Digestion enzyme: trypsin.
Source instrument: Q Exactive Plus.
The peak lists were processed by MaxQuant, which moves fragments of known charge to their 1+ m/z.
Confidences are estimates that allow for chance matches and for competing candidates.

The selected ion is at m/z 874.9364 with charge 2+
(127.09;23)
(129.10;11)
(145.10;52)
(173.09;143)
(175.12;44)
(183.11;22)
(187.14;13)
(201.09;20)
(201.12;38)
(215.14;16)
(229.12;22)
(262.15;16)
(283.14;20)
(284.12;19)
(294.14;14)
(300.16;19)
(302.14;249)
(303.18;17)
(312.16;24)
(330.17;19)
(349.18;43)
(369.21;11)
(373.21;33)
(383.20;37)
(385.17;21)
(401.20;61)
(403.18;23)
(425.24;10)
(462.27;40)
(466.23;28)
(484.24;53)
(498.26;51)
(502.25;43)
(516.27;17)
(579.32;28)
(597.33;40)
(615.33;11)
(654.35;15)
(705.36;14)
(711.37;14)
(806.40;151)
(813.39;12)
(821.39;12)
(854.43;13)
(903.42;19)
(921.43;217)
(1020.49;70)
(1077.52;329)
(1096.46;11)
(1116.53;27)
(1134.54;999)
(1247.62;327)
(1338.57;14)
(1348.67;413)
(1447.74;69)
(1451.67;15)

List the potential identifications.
{"TAEVTLGGVDTNELSSR": "99%"}

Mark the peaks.
a2 (145.10) | b2 (173.09) | y1 (175.12) | internal VT-H2O (183.11) | internal TL-CO (187.14) | internal AE (201.09) | internal VT (201.12) | internal TL (215.14) | internal EV (229.12) | y2 (262.15) | b3-H2O (284.12) | internal AEV (300.16) | b3 (302.14) | internal EVT-H2O (312.16) | internal EVT (330.17) | y3 (349.18) | a4 (373.21) | b4-H2O (383.20) | b4 (401.20) | y4 (462.27) | b5-H2O (484.24) | b5 (502.25) | b6-H2O (597.33) | b6 (615.33) | b7-H2O (654.35) | y6 (705.36) | b8-H2O (711.37) | y7 (806.40) | y8-H2O (903.42) | y8 (921.43) | y9 (1020.49) | y10 (1077.52) | y11-H2O (1116.53) | y11 (1134.54) | y12 (1247.62) | y13 (1348.67) | y14 (1447.74)